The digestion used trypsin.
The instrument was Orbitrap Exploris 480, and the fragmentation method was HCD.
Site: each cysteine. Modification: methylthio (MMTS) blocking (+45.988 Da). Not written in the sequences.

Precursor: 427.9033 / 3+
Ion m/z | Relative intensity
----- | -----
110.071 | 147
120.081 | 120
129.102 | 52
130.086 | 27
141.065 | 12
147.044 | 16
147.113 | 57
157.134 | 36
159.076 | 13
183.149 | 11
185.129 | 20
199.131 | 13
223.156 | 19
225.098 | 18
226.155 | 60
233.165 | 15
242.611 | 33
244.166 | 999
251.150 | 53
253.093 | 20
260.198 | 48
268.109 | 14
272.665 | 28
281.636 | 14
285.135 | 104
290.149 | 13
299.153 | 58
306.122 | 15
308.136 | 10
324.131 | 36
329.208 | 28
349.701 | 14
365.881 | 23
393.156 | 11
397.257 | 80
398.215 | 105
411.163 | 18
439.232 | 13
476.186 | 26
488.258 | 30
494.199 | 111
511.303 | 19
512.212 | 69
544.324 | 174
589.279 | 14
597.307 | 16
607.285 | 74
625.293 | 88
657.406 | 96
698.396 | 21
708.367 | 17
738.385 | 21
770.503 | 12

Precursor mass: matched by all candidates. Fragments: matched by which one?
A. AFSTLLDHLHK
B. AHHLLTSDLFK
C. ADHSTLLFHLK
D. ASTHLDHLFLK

C: ADHSTLLFHLK. Ion types: b and y; matched: 3 for A, 1 for B, 14 for C and 6 for D.

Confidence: confident, 99%
Interpreted peaks:
- immonium H, 110.07
- immonium F, 120.08
- y1-18, 129.10
- y1-17, 130.09
- y1, 147.11
- a2, 159.08
- y3^2, 199.13
- int(HL-28), 223.16
- int(HS), 225.10
- int(HL), 251.15
- int(DH), 253.09
- y2, 260.20
- y4^2, 272.67
- int(FH), 285.14
- b3-18, 306.12
- b3, 324.13
- y5^2, 329.21
- y9^3, 365.88
- b4-18, 393.16
- y3, 397.26
- b4, 411.16
- int(HSTL), 439.23
- b5-18, 494.20
- int(LLFH), 511.30
- b5, 512.21
- y4, 544.32
- b6-18, 607.29
- b6, 625.29
- y5, 657.41
- b7, 738.39
- y6, 770.50